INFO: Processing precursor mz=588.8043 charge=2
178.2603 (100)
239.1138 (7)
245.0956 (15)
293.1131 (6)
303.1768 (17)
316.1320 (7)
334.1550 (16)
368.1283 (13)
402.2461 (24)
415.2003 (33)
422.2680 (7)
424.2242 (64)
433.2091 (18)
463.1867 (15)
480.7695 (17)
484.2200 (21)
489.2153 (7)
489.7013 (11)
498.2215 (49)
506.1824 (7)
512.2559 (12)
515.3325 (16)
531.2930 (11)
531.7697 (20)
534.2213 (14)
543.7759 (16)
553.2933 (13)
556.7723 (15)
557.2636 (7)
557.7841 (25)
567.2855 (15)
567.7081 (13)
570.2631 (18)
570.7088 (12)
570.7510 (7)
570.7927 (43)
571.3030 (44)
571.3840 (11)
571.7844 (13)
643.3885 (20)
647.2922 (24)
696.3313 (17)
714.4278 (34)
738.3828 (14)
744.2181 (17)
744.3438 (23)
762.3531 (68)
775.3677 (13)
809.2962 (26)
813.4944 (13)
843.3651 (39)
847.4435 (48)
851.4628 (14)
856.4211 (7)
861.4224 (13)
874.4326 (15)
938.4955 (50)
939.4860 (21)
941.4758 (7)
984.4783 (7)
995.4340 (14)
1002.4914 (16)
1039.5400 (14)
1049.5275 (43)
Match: DTM(+15.99)VAQLVQR
Assignment confidence: 99%
Mods: oxidation on M3
Chemical formula: C48H85N15O17S
Explained intensity: 21%
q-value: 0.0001
From protein: Serine/threonine-protein kinase 24 (STK24, Q9Y6E0)
Taxon: Homo sapiens
Observed mass: 1175.594 Da
Order taken from the database: none
Fragment annotation:
303.1768  y2
402.2461  y3
515.3325  y4
643.3885  y5
714.4278  y6
813.4944  y7
480.7695  y8(2+)
531.2930  y9(2+)
463.1867  b4
534.2213  b5
775.3677  b7
874.4326  b8
1002.4914  b9
856.4211  b8-H2O
938.4955  b9-CH4SO
984.4783  b9-H2O

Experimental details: The origin of the sample is Homo sapiens. Experimental condition: material: brain tumor tissue; clinical group: medulloblastoma; extract: HLA class I immunoprecipitation (W6/32). Protease: none. Tandem mass spectra were obtained on Orbitrap Fusion Lumos by means of CID fragmentation.